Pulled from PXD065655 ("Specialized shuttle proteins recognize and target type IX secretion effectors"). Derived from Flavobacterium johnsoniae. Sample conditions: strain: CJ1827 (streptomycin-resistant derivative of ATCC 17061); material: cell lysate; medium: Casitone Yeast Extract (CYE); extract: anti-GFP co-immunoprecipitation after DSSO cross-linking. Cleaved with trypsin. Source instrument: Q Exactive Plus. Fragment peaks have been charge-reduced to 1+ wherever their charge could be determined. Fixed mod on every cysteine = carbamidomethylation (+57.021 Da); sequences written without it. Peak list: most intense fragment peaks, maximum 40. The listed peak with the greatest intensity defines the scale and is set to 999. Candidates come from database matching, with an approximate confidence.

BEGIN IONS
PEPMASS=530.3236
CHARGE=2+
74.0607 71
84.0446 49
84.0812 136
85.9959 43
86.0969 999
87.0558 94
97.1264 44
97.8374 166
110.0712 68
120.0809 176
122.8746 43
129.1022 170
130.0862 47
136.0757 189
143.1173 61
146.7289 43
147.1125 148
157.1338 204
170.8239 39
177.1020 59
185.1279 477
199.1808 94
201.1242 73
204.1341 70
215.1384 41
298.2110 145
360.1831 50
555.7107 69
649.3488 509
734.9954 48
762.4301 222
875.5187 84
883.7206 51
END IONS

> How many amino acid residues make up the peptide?
Residues: 11.

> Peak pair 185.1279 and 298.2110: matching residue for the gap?
The gap equals 113.0831 and corresponds to leucine or isoleucine (L/I), which has a residue mass of 113.0841.

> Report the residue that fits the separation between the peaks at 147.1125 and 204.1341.
Subtraction gives 57.0216, which matches the residue mass of glycine (G) (57.0215).

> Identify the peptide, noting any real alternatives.
ALLLGSSTLGK (near certain)

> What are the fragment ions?
86.0969 -> imm L/I; 649.3488 -> y7; 185.1279 -> b2; 762.4301 -> y8; 157.1338 -> a2; 129.1022 -> y1-H2O; 147.1125 -> y1; 298.2110 -> b3; 84.0812 -> imm K-NH3; 875.5187 -> y9; 74.0607 -> imm T; 204.1341 -> y2; 130.0862 -> y1-NH3; 215.1384 -> int. TL

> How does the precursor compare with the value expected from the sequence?
The deviation from the calculated m/z of 530.3241 is -0.9 ppm.